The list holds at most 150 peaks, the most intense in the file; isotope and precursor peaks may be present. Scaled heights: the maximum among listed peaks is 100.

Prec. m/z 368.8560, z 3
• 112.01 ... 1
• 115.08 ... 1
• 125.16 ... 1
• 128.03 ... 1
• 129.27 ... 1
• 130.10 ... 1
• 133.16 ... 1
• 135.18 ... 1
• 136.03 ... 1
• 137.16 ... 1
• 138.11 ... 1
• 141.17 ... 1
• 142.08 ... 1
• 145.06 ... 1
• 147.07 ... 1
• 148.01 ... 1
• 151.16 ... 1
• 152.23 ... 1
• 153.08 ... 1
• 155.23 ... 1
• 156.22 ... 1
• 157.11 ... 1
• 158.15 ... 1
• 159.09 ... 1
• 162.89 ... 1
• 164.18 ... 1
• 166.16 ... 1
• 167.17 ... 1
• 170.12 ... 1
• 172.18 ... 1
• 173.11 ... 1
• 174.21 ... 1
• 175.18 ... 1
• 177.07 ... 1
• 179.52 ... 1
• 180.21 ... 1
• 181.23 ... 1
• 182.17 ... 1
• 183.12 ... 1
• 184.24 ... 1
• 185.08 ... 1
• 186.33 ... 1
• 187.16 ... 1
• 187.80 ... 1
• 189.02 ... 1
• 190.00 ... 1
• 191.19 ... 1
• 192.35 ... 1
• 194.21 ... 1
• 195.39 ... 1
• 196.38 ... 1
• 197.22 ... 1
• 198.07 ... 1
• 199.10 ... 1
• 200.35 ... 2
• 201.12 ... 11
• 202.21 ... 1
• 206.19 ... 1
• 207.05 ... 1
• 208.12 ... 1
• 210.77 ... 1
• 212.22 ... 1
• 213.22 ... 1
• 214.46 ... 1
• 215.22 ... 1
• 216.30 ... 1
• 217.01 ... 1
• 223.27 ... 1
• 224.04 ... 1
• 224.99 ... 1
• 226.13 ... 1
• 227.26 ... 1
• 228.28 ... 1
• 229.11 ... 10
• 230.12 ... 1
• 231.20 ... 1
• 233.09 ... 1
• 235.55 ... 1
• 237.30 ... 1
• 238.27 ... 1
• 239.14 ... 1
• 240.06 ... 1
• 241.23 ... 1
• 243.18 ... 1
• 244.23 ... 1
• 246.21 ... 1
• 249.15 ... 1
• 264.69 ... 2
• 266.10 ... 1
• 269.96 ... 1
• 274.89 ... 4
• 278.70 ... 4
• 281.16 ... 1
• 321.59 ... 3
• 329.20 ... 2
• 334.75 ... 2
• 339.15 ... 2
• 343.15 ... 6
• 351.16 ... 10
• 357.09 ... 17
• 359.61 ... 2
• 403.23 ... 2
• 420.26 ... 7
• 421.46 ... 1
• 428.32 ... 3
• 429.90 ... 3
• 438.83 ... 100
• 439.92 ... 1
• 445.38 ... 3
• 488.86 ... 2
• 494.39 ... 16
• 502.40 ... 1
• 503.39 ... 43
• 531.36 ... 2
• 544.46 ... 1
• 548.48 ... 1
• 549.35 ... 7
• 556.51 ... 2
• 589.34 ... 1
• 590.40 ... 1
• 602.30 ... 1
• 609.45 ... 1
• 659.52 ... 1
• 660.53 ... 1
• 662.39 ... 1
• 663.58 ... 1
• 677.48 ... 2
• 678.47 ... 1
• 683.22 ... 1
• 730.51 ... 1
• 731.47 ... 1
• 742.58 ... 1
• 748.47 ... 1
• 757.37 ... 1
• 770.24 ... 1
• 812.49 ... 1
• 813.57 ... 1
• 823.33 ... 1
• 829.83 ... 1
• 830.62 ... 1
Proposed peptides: {"VEAQEGSEKK": "likely", "KVEAQEGSEK": "long shot"}
Neutral mass: 1103.546 Da
Labelled peaks for the leading candidate: 201.12 (a2), 229.11 (b2), 274.89 (y5++), 351.16 (b7++), 428.32 (b4), 429.90 (y8-H2O++), 438.83 (y8++), 494.39 (y9-H2O++), 503.39 (y9++), 531.36 (y5-NH3), 677.48 (y6), 678.47 (y6 M+1)

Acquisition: Sampled organism(s): Staphylococcus aureus subsp. aureus str. Newman. Experimental condition: strain: Newman; material: cells; medium: chemically defined medium without methionine; treatment: methionine addition after methionine deprivation; dose: 10 mM methionine. Protein cleavage by trypsin. The fragment scans are low resolution (about ±0.5 m/z).